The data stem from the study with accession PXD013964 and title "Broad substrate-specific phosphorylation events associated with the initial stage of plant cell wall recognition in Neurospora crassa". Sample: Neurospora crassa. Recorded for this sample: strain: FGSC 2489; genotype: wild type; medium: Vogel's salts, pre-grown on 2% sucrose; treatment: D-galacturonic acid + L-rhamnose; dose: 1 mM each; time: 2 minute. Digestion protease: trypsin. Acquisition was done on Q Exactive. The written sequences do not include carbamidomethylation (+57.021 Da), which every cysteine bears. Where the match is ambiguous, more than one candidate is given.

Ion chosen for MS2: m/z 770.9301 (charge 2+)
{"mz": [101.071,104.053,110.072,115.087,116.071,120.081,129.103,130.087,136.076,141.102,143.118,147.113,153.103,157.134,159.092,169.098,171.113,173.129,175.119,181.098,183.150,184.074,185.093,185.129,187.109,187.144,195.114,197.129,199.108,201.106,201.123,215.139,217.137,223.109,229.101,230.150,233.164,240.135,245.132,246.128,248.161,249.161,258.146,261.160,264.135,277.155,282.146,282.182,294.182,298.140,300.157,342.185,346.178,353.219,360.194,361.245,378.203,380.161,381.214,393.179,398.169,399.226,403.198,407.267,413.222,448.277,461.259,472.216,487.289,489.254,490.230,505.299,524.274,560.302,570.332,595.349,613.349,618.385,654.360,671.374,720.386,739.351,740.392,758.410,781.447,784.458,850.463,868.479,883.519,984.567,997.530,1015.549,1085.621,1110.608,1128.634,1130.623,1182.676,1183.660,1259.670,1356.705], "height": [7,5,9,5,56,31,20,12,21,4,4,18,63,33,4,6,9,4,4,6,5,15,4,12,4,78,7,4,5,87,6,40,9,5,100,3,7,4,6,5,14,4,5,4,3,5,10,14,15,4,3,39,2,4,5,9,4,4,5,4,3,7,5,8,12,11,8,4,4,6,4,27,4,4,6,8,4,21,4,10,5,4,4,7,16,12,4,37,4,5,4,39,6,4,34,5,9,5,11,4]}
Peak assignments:
147.113 y1 +K
248.161 y2 +T
361.245 y3 +L
448.277 y4 +S
505.299 y5 +G
618.385 y6 +L
781.447 y7 +Y
868.479 y8 +S
1015.549 y9 +F
1128.634 y10 +L
1259.670 y11 +M
185.129 b2 +AL
282.182 b3 +P
413.222 b4 +M
129.103 y1-H2O
130.087 y1-NH3
230.150 y2-H2O
487.289 y5-H2O
850.463 y8-H2O
997.530 y9-H2O
157.134 a2
240.135 int LGS-H2O
258.146 int LGS
342.185 int LPM
380.161 int FSY-H2O
398.169 int FSY
489.254 int PMLF
739.351 int PMLFSY
104.053 Imm-M
120.081 Imm-F
136.076 Imm-Y
Suggested sequence: ALPMLFSYLGSLTK
Estimated confidence: 99%
Other candidates: n/a
Elemental formula: C73H117N15O19S
Precursor mass error: +5.6 ppm
Cleavages seen: 12 of 13
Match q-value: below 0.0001
Protein's organism: Neurospora crassa
Residues the ladder does not order: A1-L2